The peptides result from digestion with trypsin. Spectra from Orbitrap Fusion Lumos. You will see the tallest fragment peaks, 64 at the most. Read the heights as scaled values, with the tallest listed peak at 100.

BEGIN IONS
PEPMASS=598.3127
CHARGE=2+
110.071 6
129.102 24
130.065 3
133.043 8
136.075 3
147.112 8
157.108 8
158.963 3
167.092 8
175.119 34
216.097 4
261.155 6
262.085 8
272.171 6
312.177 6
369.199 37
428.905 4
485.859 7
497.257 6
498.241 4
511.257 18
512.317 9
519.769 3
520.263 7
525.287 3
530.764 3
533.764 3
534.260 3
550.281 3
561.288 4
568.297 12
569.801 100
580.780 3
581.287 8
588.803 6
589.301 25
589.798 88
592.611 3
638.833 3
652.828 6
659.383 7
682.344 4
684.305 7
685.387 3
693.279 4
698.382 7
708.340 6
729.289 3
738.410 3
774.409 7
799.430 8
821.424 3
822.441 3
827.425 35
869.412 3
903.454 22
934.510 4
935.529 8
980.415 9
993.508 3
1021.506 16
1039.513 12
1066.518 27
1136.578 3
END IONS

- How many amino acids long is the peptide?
  Length: 9 residues.

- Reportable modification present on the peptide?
  Yes, this peptide carries carbamidomethylation on H8.

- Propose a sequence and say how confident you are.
  RLLEGEEH(+57.02)R
How sure: 90%
Other possibilities: -

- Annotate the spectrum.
  Imm-H 110.071
y1-H2O 157.108
y1 175.119
y2 369.199
y3 498.241
b8²⁺ 511.257
b4 512.317
y8²⁺ 520.263
precursor-H2O²⁺ 589.301
precursor-NH3²⁺ 589.798
y5 684.305
b6 698.382
a7 799.430
b7 827.425
a8 993.508
b8 1021.506
y8 1039.513

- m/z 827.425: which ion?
  The peak at m/z 827.425 is the ion b7, which here means the first 7 residues (RLLEGEE), charge 1+.